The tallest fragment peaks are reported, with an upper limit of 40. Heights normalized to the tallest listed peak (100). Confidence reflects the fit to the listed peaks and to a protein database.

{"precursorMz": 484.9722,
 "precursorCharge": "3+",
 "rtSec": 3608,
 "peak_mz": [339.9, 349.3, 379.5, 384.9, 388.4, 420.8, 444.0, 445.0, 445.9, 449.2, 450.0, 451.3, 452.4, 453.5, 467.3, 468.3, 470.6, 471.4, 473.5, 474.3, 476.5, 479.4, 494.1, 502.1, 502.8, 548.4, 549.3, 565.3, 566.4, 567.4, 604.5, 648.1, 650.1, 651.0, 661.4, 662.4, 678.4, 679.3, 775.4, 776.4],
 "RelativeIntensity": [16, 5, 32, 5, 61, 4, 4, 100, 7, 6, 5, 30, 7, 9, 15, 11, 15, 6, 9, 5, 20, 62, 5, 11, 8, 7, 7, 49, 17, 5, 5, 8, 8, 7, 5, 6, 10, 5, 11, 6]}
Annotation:
mz,ion
451.3,y1
678.4,y3
339.9,y3^2
445.0,y5^2
565.3,b2
662.4,b3
775.4,b4
388.4,b4^2
502.1,b6^2
661.4,y3-17
379.5,b4-18^2
452.4,y1 M+1
566.4,b2 M+1
679.3,y3 M+1
776.4,b4 M+1
Top hit: [+304.2071]-YPPINLK[+304.2071] (0.55); or [+304.2071]-AAQSLLNK[+304.2071] (0.20); or anything else (0.25)

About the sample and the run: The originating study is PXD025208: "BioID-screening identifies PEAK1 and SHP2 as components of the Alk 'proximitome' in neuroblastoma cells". Sample: Homo sapiens. The sample: strain: neuroblastoma cell line expressing inducible ALK-BirA*; material: cells; extract: streptavidin pull-down of biotinylated proteins. Proteolysis: trypsin. Instrument used: Orbitrap Fusion Lumos. Fragmentation used: CID. Fragment tolerance: 0.5 m/z.